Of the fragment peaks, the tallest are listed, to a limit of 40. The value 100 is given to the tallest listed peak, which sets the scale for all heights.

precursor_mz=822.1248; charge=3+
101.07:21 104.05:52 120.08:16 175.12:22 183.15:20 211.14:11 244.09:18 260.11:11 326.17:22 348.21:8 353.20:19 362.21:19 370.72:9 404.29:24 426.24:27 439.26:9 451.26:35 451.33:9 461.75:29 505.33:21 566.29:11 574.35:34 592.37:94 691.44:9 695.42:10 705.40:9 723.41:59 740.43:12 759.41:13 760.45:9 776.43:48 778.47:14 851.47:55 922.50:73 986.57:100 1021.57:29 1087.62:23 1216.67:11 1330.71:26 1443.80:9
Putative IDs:
1) [+304.2071]-VTSMQAVINETPLPIDLYR (99%)
Mods: a TMTpro tag on the N-terminus
Chemical formula: C104[13C]7H183N25[15N]2O33S
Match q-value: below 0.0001
Neutral mass: 2463.353 Da
Stretches of unproven order: P12-L13, P14-I15, D16-Y18
Identified fragments: 101.07 -> Imm-Q; 104.05 -> Imm-M; 175.12 -> y1+; 183.15 -> internal-PL-CO; 211.14 -> internal-PL; 244.09 -> internal-NE; 260.11 -> internal-MQ; 326.17 -> internal-PID; 404.29 -> b1+; 439.26 -> internal-LPID; 505.33 -> b2+; 566.29 -> y4+; 574.35 -> b3-H2O+; 592.37 -> b3+; 705.40 -> b4-H2O+; 723.41 -> b4+; 759.41 -> y6-NH3+; 776.43 -> y6+; 851.47 -> b5+; 922.50 -> b6+; 986.57 -> y8+; 1021.57 -> b7+; 1087.62 -> y9+; 1216.67 -> y10+; 1330.71 -> y11+; 1443.80 -> y12+

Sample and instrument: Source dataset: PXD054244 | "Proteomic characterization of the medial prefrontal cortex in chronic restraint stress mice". The sample derives from Mus musculus. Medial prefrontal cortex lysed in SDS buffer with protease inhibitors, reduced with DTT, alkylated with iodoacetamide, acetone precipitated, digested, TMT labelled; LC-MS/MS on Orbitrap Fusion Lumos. Sample details: material: medial prefrontal cortex. The sample was digested using trypsin. Which instrument? Orbitrap Fusion Lumos.